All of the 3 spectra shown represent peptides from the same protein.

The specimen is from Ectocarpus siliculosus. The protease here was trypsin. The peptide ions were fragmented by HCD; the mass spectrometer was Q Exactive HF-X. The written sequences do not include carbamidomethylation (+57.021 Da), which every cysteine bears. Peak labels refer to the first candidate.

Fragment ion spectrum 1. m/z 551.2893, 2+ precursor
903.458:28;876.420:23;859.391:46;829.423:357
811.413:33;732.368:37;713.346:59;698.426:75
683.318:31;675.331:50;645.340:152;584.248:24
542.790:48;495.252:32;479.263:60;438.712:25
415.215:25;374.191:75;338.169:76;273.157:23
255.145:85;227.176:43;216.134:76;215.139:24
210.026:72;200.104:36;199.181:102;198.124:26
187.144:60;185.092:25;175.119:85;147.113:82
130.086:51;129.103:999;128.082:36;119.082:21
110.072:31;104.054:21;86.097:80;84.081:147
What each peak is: y1 +K at 147.113 | y6 at 645.340 | y7 +S at 732.368 | y8 +P at 829.423 | y8(2+) at 415.215 | y9(2+) +K at 479.263 | b3 +GSK at 273.157 | y1-H2O at 129.103 | y1-NH3 at 130.086 | y8-H2O at 811.413 | b3-H2O at 255.145 | PSPGNM internal at 584.248 | Imm-K-NH3 at 84.081 | Imm-M at 104.054
Likeliest peptide: GSKPSPGNMVK
Estimated confidence: 99%

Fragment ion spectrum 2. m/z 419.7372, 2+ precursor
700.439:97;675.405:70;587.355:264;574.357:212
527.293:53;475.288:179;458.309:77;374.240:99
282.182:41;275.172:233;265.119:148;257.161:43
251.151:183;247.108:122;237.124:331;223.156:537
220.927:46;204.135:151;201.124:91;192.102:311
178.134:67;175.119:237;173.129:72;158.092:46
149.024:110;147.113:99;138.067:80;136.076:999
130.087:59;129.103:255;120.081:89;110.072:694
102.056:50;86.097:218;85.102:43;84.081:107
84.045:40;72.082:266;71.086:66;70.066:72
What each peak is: y1 +K at 147.113 | y2 +G at 204.135 | y3 +A at 275.172 | y4 +V at 374.240 | y5 +T at 475.288 | y6 +V at 574.357 | y7 +T at 675.405 | b2 +YT at 265.119 | y1-H2O at 129.103 | y1-NH3 at 130.087 | y3-H2O at 257.161 | b2-H2O at 247.108 | a2 at 237.124 | TV-CO internal at 173.129 | TV internal at 201.124 | Imm-V at 72.082 | Imm-K-NH3 at 84.081 | Imm-Y at 136.076
Likeliest peptide: YTVTVAGK
Estimated confidence: 99%

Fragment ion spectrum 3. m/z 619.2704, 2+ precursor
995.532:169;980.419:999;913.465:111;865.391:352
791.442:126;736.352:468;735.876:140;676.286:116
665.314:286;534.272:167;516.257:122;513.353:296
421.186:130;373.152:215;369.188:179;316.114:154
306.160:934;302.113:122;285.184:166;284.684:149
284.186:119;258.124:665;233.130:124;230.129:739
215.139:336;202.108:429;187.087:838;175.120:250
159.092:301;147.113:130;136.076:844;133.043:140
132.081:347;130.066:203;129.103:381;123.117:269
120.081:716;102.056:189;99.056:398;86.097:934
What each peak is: y1 +R at 175.120 | y2 +M at 306.160 | y3 +D at 421.186 | y4 +L at 534.272 | y5 +M at 665.314 | y6 +A at 736.352 | y7 +E at 865.391 | y8 +D at 980.419 | b2 +AW at 258.124 | b3 +D at 373.152 | y4-H2O at 516.257 | a2 at 230.129 | WD internal at 302.113 | DEA internal at 316.114 | Imm-L/I at 86.097 | Imm-E at 102.056 | Imm-W at 159.092
Likeliest peptide: AWDEAMLDMR
Estimated confidence: 99%

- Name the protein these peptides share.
  peptidylprolyl isomerase (FKB2, D7FVA7).

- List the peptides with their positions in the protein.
  YTVTVAGK (110-117), GSKPSPGNMVK (118-128), AWDEAMLDMR (168-177).

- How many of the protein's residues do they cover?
  Coverage: 29 of 218 residues, 13%.